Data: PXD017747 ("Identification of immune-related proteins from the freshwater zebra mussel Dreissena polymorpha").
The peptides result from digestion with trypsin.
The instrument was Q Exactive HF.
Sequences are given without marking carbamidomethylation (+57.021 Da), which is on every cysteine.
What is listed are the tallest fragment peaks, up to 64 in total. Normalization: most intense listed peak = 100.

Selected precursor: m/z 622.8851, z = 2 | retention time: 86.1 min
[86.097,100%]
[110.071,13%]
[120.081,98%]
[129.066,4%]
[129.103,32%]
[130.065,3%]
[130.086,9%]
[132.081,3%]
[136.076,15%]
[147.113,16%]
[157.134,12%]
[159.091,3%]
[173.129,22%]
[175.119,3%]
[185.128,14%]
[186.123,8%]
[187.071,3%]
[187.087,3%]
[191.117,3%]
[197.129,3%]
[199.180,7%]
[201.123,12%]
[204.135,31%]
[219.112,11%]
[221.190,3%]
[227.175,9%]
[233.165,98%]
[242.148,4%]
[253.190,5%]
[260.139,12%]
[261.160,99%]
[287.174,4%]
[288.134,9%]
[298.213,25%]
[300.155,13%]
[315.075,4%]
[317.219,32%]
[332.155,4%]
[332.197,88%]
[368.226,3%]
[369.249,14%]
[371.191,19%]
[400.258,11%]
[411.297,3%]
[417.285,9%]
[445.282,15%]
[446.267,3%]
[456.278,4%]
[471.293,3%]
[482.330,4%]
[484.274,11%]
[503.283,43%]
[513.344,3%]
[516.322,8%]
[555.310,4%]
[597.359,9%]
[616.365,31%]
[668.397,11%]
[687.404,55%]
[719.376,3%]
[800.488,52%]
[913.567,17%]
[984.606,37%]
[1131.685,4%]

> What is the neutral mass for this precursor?
1243.756 Da, calculated as (m/z − 1.00728) × 2.

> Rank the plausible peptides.
LFALLALGEIGK
Probability correct: 99%
Other candidates: nothing close

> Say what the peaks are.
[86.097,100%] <Imm-L/I>
[110.071,13%] <unassigned>
[120.081,98%] <Imm-F>
[129.066,4%] <unassigned>
[129.103,32%] <y1-H2O+>
[130.065,3%] <unassigned>
[130.086,9%] <y1-NH3+>
[132.081,3%] <unassigned>
[136.076,15%] <unassigned>
[147.113,16%] <y1+>
[157.134,12%] <internal-AL-CO>
[159.091,3%] <unassigned>
[173.129,22%] <unassigned>
[175.119,3%] <unassigned>
[185.128,14%] <internal-AL>
[186.123,8%] <y2-H2O+>
[187.071,3%] <internal-GE>
[187.087,3%] <unassigned>
[191.117,3%] <internal-FA-CO>
[197.129,3%] <unassigned>
[199.180,7%] <internal-LL-CO>
[201.123,12%] <unassigned>
[204.135,31%] <y2+>
[219.112,11%] <internal-FA>
[221.190,3%] <unassigned>
[227.175,9%] <internal-LL>
[233.165,98%] <a2+>
[242.148,4%] <internal-ALG>
[253.190,5%] <unassigned>
[260.139,12%] <unassigned>
[261.160,99%] <b2+>
[287.174,4%] <unassigned>
[288.134,9%] <unassigned>
[298.213,25%] <internal-ALL>
[300.155,13%] <internal-LGE>
[315.075,4%] <unassigned>
[317.219,32%] <y3+>
[332.155,4%] <unassigned>
[332.197,88%] <b3+>
[368.226,3%] <unassigned>
[369.249,14%] <internal-ALLA>
[371.191,19%] <internal-ALGE>
[400.258,11%] <unassigned>
[411.297,3%] <internal-LLAL>
[417.285,9%] <a4+>
[445.282,15%] <b4+>
[446.267,3%] <unassigned>
[456.278,4%] <unassigned>
[471.293,3%] <unassigned>
[482.330,4%] <unassigned>
[484.274,11%] <unassigned>
[503.283,43%] <y5+>
[513.344,3%] <unassigned>
[516.322,8%] <unassigned>
[555.310,4%] <unassigned>
[597.359,9%] <unassigned>
[616.365,31%] <y6+>
[668.397,11%] <unassigned>
[687.404,55%] <y7+>
[719.376,3%] <unassigned>
[800.488,52%] <y8+>
[913.567,17%] <y9+>
[984.606,37%] <y10+>
[1131.685,4%] <y11+>

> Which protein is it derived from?
TATA-binding protein interacting (TIP20) domain-containing protein (DPMN_021261, A0A9D4SBN0), residues 114 to 125.

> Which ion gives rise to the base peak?
You are looking at Imm-L/I at m/z 86.097, which corresponds to the immonium ion of leucine or isoleucine.

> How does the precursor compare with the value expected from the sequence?
+1.3 ppm, based on a calculated m/z of 622.8843.

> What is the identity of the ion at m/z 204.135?
m/z 204.135 is due to y2+, that is, the last 2 residues (GK), charge 1+.